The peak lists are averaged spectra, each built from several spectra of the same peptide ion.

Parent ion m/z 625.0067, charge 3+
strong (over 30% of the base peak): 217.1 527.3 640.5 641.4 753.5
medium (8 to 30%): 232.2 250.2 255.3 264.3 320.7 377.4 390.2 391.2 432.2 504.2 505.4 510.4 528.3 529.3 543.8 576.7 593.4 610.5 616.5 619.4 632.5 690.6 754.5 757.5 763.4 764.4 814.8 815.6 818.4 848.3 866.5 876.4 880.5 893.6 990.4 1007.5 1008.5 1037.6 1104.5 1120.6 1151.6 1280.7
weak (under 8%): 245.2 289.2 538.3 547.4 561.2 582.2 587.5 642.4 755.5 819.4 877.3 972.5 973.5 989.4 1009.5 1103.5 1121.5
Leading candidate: L[Label:13C(6)]MDKVENGNIILHTNR, probability 0.99
PTMs: a heavy SILAC label on L1 | Elemental formula: C73[13C]6H135N25O25S | Explained intensity: 63% | Bonds covered: 11 of 15
Labelled peaks:
264.3 y4^2
289.2 y2
320.7 y5^2
377.4 y6^2
390.2 y3
391.2 y3+i
504.2 b9^2
527.3 y4
528.3 y4+i
576.7 y10^2
593.4 b5
619.4 parent-18^3
640.5 y5
641.4 y5+i
690.6 y12^2
753.5 y6
818.4 b7-18
866.5 y7
876.4 b8-17
877.3 b8-17+i
893.6 b8
989.4 b9-18
990.4 b9-17
1007.5 b9
1008.5 b9+i
1037.6 y9
1103.5 b10-17
1120.6 b10
1121.5 b10+i
1151.6 y10
1280.7 y11

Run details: Sample: Escherichia coli. Dissociation method: HCD. Fragments were measured at unit resolution, so match them within 0.5 m/z.